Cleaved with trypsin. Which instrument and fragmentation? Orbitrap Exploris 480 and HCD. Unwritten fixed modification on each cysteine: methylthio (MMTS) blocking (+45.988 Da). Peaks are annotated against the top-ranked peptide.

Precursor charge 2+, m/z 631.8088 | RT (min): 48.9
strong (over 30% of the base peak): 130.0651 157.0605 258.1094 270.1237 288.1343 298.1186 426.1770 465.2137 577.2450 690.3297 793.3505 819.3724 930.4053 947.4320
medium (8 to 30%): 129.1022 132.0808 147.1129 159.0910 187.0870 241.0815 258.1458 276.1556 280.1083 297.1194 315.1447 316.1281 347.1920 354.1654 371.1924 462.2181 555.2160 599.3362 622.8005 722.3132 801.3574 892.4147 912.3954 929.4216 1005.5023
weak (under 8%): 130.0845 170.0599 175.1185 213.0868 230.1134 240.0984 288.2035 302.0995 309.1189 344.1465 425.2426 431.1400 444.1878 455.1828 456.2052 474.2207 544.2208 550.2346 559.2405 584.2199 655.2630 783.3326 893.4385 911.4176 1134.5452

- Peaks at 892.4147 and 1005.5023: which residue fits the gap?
  They sit 113.0876 apart, and that matches leucine or isoleucine (L/I) (residue mass 113.0841).

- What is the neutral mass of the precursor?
  1261.603 Da, i.e. (m/z − 1.00728) × 2.

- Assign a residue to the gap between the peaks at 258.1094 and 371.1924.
  The step is 113.0830; leucine or isoleucine (L/I) has residue mass 113.0841 and matches it.

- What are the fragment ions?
  175.12 → y1 +R
722.31 → y6
793.35 → y7 +A
892.41 → y8 +V
1005.50 → y9 +L
1134.55 → y10 +E
258.11 → b2 +QE
371.19 → b3 +L
240.10 → b2-H2O
241.08 → b2-NH3
354.17 → b3-NH3
230.11 → a2
622.80 → p-H2O++

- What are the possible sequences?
  QELVASMEEAR, almost certain, 99%
Likely also present: EWQELDDAEK (2+, m/z 631.78): y1 147.11, y2 276.16, b2 316.13, y3 347.19, b3 444.19, y4 462.22, y5 577.25, y6 690.33, y7 819.37, y8 947.43